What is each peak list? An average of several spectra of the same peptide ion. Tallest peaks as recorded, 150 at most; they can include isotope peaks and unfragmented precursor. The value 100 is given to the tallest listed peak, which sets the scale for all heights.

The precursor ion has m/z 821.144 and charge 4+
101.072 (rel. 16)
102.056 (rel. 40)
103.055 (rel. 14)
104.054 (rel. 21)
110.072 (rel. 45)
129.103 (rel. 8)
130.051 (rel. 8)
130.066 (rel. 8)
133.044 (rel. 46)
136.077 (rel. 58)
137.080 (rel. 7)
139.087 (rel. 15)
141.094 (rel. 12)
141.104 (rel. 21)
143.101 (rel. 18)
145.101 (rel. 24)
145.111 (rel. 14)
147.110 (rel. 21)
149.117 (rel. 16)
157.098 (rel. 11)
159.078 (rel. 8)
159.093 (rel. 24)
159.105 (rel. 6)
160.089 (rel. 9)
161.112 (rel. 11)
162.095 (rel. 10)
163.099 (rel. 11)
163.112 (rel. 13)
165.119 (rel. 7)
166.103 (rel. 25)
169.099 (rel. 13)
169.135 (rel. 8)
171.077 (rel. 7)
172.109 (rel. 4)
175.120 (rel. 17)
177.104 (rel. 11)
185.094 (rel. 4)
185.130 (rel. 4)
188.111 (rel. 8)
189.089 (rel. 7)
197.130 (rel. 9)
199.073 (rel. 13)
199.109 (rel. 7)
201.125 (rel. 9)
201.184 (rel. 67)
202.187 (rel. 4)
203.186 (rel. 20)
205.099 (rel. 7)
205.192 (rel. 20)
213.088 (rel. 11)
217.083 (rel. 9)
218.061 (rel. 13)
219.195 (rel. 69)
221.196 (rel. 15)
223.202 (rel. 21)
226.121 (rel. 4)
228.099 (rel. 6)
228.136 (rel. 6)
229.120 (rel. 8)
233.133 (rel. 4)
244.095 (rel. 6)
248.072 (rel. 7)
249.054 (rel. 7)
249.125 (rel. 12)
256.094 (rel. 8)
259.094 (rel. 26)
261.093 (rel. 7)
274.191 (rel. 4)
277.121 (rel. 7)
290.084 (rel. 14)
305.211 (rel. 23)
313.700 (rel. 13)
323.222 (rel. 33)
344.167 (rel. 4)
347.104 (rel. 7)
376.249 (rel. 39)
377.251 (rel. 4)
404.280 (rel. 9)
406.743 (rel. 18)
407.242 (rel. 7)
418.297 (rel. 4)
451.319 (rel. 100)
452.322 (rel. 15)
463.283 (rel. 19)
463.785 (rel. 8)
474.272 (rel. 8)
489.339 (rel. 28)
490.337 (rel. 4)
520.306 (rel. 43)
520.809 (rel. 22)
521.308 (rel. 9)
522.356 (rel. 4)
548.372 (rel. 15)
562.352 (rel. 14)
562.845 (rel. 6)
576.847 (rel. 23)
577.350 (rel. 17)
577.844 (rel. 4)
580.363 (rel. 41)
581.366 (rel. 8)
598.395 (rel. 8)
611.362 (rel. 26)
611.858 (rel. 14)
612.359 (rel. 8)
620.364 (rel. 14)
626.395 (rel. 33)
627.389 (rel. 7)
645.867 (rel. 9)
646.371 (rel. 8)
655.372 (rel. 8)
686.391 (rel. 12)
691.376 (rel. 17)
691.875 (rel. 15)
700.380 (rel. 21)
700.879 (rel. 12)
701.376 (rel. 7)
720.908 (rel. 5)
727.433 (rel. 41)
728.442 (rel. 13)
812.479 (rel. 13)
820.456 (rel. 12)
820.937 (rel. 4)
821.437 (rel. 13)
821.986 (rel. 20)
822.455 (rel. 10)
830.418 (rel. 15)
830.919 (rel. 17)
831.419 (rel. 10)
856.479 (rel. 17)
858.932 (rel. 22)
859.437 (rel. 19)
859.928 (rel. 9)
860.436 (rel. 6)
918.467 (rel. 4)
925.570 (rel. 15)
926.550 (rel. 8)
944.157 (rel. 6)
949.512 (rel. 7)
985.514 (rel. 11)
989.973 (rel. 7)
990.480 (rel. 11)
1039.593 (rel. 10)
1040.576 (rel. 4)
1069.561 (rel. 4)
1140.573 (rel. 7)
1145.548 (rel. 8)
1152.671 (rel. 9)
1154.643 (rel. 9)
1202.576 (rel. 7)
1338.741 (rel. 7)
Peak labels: 451.319 is y1 | 580.363 is y2 | 727.433 is y3 | 856.479 is y4 | 985.514 is y5 | 1145.548 is y6 | 1202.576 is y7 | 376.249 is b1 | 489.339 is b2 | 626.395 is b3 | 313.700 is b3(2+) | 812.479 is b4 | 406.743 is b4(2+) | 925.570 is b5 | 463.283 is b5(2+) | 1039.593 is b6 | 520.306 is b6(2+) | 1152.671 is b7 | 576.847 is b7(2+) | 620.364 is b8(2+) | 700.380 is b9(2+) | 830.418 is b11(2+) | 858.932 is b12(2+) | 989.973 is b14(2+) | 562.352 is y2-H2O | 611.362 is b8-H2O(2+) | 691.376 is b9-H2O(2+) | 598.395 is a3 | 159.078 is internal TG | 177.104 is internal GF-CO | 189.089 is internal DT-CO | 199.073 is internal DT-H2O | 201.125 is internal LS | 205.099 is internal GF | 217.083 is internal DT | 218.061 is internal GC[Carbamidomethyl] | 228.136 is internal LN | 248.072 is internal SC[Carbamidomethyl] | 249.125 is internal EF-CO | 259.094 is internal EE | 261.093 is internal ME | 277.121 is internal EF | 290.084 is internal C[Carbamidomethyl]E | 347.104 is internal GC[Carbamidomethyl]E | 102.056 is immonium E | 104.054 is immonium M | 110.072 is immonium H | 133.044 is immonium C(cam) | 159.093 is immonium W | 305.211 is whole tag | 377.251 is b1+i | 407.242 is b4(2+)+i | 452.322 is y1+i | 463.785 is b5(2+)+i | 490.337 is b2+i | 520.809 is b6(2+)+i | 521.308 is b6(2+)+2i | 577.350 is b7(2+)+i | 577.844 is b7(2+)+2i | 581.366 is y2+i | 611.858 is b8-H2O(2+)+i | 612.359 is b8-H2O(2+)+2i | 627.389 is b3+i | 691.875 is b9-H2O(2+)+i | 700.879 is b9(2+)+i | 701.376 is b9(2+)+2i | 728.442 is y3+i | 830.919 is b11(2+)+i | 831.419 is b11(2+)+2i | 859.437 is b12(2+)+i | 859.928 is b12(2+)+2i | 860.436 is b12(2+)+3i | 990.480 is b14(2+)+i
Ranked matches: {"[iTRAQ8plex]-ALHWLNLSC[Carbamidomethyl]MEGFDTGC[Carbamidomethyl]EEFEK[iTRAQ8plex]": "secure, 99%"}
Theoretical neutral mass: 3280.5453 Da | Protein's organism: Escherichia coli | Order not fixed by the main ion series: M10-E11, F13-D14

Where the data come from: The origin of the sample is Escherichia coli. Fragmentation was carried out by HCD.